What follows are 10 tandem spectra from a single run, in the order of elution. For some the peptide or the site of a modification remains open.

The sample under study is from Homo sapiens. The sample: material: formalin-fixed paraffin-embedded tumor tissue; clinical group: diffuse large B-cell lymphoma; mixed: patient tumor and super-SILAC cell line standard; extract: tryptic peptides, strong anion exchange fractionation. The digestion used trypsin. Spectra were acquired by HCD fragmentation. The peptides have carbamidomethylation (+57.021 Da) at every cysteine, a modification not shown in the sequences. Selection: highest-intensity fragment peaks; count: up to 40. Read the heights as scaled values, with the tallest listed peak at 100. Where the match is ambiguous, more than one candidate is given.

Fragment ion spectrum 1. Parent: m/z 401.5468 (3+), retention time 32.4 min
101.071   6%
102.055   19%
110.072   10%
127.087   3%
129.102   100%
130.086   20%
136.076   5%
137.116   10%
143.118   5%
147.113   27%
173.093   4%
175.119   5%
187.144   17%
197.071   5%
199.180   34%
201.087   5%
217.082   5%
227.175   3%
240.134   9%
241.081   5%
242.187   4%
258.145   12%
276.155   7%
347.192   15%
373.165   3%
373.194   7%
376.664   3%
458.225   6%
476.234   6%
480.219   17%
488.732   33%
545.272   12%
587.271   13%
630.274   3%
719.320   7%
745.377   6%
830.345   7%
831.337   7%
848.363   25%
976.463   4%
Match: LIKEDQEAEK [0.99]
Backbone bonds with an ion: 8 of 9
Fragment assignments: 101.071 [imm Q], 102.055 [imm E], 129.102 [y1-H2O], 130.086 [y1-NH3], 147.113 [y1], 173.093 [int(EA-CO)], 199.180 [a2], 201.087 [int(EA)], 227.175 [b2], 242.187 [int(IK)], 258.145 [y2-H2O], 276.155 [y2], 347.192 [y3], 458.225 [y4-H2O], 476.234 [y4], 480.219 [y8-NH3(2+)], 488.732 [y8(2+)], 545.272 [y9(2+)], 587.271 [y5-NH3], 719.320 [y6], 830.345 [y7-H2O], 831.337 [y7-NH3], 848.363 [y7], 976.463 [y8]

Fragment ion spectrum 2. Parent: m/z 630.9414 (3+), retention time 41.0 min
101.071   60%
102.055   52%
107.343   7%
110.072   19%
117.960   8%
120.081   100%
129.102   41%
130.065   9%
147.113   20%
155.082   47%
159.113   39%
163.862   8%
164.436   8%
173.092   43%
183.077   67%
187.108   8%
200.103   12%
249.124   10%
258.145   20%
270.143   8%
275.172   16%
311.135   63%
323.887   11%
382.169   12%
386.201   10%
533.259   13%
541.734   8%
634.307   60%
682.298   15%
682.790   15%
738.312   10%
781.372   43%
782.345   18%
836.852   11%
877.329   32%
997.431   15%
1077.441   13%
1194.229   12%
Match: EAQAQHNN(+0.98)SEFTEEQK [0.45]; EAQAQHN(+0.98)NSEFTEEQK [0.40]
Fragment assignments (top candidate): 101.071 [imm Q], 102.055 [a1], 110.072 [imm H], 120.081 [imm F], 129.102 [y1-H2O], 147.113 [y1], 173.092 [a2], 183.077 [b2-H2O], 200.103 [int(AQ)], 249.124 [int(FT)], 258.145 [y2-NH3], 275.172 [y2], 311.135 [b3-H2O], 382.169 [b4-H2O], 386.201 [y3-H2O], 533.259 [y4], 634.307 [y5], 682.298 [y11(2+)], 781.372 [y6], 836.852 [y14-H2O(2+)]

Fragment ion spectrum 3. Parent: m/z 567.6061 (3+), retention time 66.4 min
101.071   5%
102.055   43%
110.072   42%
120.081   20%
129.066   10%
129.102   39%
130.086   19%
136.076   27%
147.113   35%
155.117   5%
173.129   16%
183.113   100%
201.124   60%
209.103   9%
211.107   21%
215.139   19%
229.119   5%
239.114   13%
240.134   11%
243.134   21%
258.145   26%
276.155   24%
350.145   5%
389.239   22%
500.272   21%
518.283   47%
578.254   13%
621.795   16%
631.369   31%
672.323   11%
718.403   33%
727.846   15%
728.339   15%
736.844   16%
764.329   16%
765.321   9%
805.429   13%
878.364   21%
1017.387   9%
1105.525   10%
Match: EVETHAN(+0.98)NSSIELEK [0.70]; EVETHANN(+0.98)SSIELEK [0.25]
Fragment assignments (top candidate): 102.055 [a1], 110.072 [imm H], 129.102 [y1-H2O], 130.086 [y1-NH3], 147.113 [y1], 201.124 [a2], 209.103 [int(HA)], 211.107 [b2-H2O], 215.139 [int(IE-CO)], 229.119 [b2], 239.114 [int(TH)], 243.134 [int(IE)], 258.145 [y2-H2O], 276.155 [y2], 389.239 [y3], 500.272 [y4-H2O], 518.283 [y4], 578.254 [b5-H2O], 621.795 [y11(2+)], 631.369 [y5], 672.323 [y12(2+)], 718.403 [y6], 727.846 [y13-H2O(2+)], 728.339 [y13-NH3(2+)], 736.844 [y13(2+)], 764.329 [b7-H2O], 805.429 [y7], 878.364 [b8-H2O], 1105.525 [y10]

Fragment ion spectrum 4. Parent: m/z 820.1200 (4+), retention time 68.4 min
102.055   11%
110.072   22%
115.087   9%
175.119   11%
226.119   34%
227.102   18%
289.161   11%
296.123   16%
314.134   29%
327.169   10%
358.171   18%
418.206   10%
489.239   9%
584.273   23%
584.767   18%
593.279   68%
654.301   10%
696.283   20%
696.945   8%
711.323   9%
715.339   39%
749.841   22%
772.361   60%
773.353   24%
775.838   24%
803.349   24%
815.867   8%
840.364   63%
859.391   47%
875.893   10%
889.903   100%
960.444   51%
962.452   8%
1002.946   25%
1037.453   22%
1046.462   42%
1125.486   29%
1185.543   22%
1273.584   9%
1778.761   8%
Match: RSSEEVDGQHPAQEEVPESPQTSGPEAENR picked at isotope +1 [0.90]
Backbone bonds with an ion: 16 of 29
Fragment assignments: 102.055 [imm E], 110.072 [imm H], 175.119 [y1], 226.119 [int(PQ)], 227.102 [int(PE)], 289.161 [y2], 296.123 [int(PES-H2O)], 314.134 [int(PES)], 358.171 [y6(2+)], 418.206 [y3], 489.239 [y4], 584.273 [y11-H2O(2+)], 584.767 [y11-NH3(2+)], 593.279 [y11(2+)], 711.323 [b13(2+)], 715.339 [y6], 749.841 [y14(2+)], 772.361 [y7], 775.838 [b14(2+)], 803.349 [b7], 840.364 [b15(2+)], 859.391 [y8], 889.903 [b16(2+)], 960.444 [y9], 1002.946 [b18(2+)], 1037.453 [b19-H2O(2+)], 1046.462 [b19(2+)], 1125.486 [b10], 1185.543 [y11], 1778.761 [b16]

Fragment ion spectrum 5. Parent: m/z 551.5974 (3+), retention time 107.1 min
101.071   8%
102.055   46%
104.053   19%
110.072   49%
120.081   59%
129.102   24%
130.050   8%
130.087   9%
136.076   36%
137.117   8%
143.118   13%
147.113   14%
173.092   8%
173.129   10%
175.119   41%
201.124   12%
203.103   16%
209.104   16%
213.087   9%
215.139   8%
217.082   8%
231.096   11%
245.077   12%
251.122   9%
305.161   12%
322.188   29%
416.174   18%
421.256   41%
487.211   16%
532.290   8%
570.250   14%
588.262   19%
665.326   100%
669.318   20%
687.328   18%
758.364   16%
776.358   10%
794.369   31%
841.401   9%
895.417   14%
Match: MFHATVATEN(+0.98)EVFR [0.99]
Backbone bonds with an ion: 10 of 13
Fragment assignments: 102.055 [imm E], 104.053 [imm M], 110.072 [imm H], 120.081 [imm F], 173.092 [int(AT)], 173.129 [int(TV-CO)], 175.119 [y1], 201.124 [int(TV)], 203.103 [int(TE-CO)], 209.104 [int(HA)], 213.087 [int(TE-H2O)], 217.082 [int(EN(+0.98)-CO)], 231.096 [int(TE)], 245.077 [int(EN(+0.98))], 251.122 [a2], 305.161 [y2-NH3], 322.188 [y2], 416.174 [b3], 421.256 [y3], 487.211 [b4], 532.290 [y4-H2O], 570.250 [b5-H2O], 588.262 [b5], 665.326 [y5], 669.318 [b6-H2O], 687.328 [b6], 758.364 [b7], 776.358 [y6-H2O], 794.369 [y6], 841.401 [b8-H2O], 895.417 [y7]

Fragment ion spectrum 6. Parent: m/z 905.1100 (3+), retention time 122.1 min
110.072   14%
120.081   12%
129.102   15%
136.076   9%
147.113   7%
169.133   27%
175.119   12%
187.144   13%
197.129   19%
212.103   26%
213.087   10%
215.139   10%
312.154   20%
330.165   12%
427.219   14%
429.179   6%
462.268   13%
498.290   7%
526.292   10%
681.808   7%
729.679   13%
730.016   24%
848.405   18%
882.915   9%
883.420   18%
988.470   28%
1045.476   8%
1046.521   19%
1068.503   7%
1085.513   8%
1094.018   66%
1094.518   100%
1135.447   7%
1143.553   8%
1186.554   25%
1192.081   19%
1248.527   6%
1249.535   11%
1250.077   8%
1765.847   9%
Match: LTDPVPNPNPHESKPWYYDSLSR picked at isotope +1 [0.90]
Backbone bonds with an ion: 10 of 22
Fragment assignments: 110.072 [imm H], 136.076 [imm Y], 175.119 [y1], 187.144 [a2], 197.129 [b2-H2O], 212.103 [int(PN)], 213.087 [int(DP)], 215.139 [b2], 312.154 [b3-H2O], 330.165 [b3], 427.219 [b4], 462.268 [y4], 498.290 [a5], 526.292 [b5], 882.915 [y14(2+)], 883.420 [y14(2+) M+1], 988.470 [y16(2+)], 1068.503 [b18(2+)], 1085.513 [y18-NH3(2+)], 1094.018 [y18(2+)], 1094.518 [y18(2+) M+1], 1143.553 [y19(2+)], 1186.554 [y9], 1192.081 [y20(2+)]

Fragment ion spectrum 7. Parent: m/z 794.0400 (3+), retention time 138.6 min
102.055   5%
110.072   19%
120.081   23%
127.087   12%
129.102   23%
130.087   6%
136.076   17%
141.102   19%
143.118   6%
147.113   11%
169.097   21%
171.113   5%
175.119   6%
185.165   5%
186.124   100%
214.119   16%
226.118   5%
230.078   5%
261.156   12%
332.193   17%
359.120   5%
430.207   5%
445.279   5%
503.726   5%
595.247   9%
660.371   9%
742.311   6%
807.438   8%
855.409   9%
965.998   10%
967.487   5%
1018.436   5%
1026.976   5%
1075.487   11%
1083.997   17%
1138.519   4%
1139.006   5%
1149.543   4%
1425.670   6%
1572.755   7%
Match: NVNN(+0.98)EVHFFENNNFNTIANK [0.90]; NVN(+0.98)NEVHFFENNNFNTIANK [0.10]
Backbone bonds with an ion: 11 of 19
Fragment assignments (top candidate): 102.055 [imm E], 110.072 [imm H], 120.081 [imm F], 129.102 [y1-H2O], 130.087 [y1-NH3], 147.113 [y1], 186.124 [a2], 214.119 [b2], 230.078 [int(NN(+0.98))], 261.156 [y2], 332.193 [y3], 359.120 [int(NN(+0.98)E)], 445.279 [y4], 660.371 [y6], 807.438 [y7], 855.409 [y14(2+)], 1026.976 [y17(2+)], 1075.487 [y18-NH3(2+)], 1083.997 [y18(2+)], 1425.670 [y12], 1572.755 [y13]

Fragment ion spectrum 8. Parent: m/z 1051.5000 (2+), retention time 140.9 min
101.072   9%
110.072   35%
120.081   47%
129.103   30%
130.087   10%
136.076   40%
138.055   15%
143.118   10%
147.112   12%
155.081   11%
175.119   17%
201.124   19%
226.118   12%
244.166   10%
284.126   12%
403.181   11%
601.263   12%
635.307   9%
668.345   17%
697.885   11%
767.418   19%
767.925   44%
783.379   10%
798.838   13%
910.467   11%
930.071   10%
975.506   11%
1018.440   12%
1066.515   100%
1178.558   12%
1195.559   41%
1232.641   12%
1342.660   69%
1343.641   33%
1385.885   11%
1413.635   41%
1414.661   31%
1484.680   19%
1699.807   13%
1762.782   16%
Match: N(+0.98)SVTGGTAAFEPSVDYCVVK [0.80]; NSVTGGTAAFEPSVDYCVVK picked at isotope +1 [0.05]
Fragment assignments (top candidate): 120.081 [imm F], 129.103 [y1-H2O], 130.087 [y1-NH3], 136.076 [imm Y], 147.112 [y1], 201.124 [int(VT)], 284.126 [b3-H2O], 403.181 [b4], 668.345 [y5], 783.379 [y6], 1018.440 [b11-H2O], 1066.515 [y9], 1178.558 [y10-NH3], 1195.559 [y10], 1342.660 [y11], 1484.680 [y13], 1699.807 [y16]

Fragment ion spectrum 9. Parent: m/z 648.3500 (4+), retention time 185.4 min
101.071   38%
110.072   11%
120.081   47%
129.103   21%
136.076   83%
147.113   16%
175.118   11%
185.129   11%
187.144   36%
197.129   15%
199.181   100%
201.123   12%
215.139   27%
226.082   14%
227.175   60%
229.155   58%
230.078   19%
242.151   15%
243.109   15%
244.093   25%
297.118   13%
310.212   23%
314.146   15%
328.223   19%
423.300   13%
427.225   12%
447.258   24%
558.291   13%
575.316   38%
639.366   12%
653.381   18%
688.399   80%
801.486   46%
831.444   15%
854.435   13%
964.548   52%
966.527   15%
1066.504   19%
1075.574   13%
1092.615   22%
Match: IITITGTQDQIQ(+0.98)NAQYLLQNSVK [0.20]; IITITGTQDQ(+0.98)IQNAQYLLQNSVK [0.20]; IITITGTQ(+0.98)DQIQNAQYLLQNSVK [0.20]; IITITGTQDQIQN(+0.98)AQYLLQNSVK [0.20]
Fragment assignments (top candidate): 101.071 [imm Q], 129.103 [y1-H2O], 136.076 [imm Y], 147.113 [y1], 187.144 [int(IT-CO)], 197.129 [int(IT-H2O)], 199.181 [a2], 215.139 [int(IT)], 227.175 [b2], 229.155 [y2-NH3], 242.151 [int(QI)], 243.109 [int(QN)], 244.093 [int(QD)], 310.212 [b3-H2O], 314.146 [int(NAQ)], 328.223 [b3], 423.300 [b4-H2O], 447.258 [y4], 558.291 [y5-NH3], 575.316 [y5], 688.399 [y6], 801.486 [y7], 964.548 [y8], 1075.574 [y9-NH3], 1092.615 [y9]

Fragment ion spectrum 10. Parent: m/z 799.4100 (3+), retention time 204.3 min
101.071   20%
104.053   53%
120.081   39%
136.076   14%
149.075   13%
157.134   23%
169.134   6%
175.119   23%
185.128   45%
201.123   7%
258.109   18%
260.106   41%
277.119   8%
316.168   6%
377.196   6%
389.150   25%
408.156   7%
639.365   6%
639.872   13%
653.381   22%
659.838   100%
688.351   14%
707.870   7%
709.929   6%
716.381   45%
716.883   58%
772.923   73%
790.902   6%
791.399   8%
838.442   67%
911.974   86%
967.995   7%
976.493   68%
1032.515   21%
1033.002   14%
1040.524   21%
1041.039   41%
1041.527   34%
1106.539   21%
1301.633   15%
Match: LAMQEFMILPVGAANFREAMR picked at isotope +1 [0.90]
Backbone bonds with an ion: 10 of 20
Fragment assignments: 101.071 [imm Q], 104.053 [imm M], 120.081 [imm F], 157.134 [a2], 175.119 [y1], 185.128 [b2], 258.109 [int(QE)], 260.106 [int(MQ)], 277.119 [int(EF)], 316.168 [b3], 377.196 [y3], 389.150 [int(MQE)], 408.156 [int(EFM)], 659.838 [y12(2+)], 707.870 [y13-NH3(2+)], 716.381 [y13(2+)], 716.883 [y13(2+) M+1], 772.923 [y14(2+)], 791.399 [y6-H2O], 838.442 [y15(2+)], 911.974 [y16(2+)], 976.493 [y17(2+)], 1040.524 [y18(2+)], 1301.633 [y12-NH3]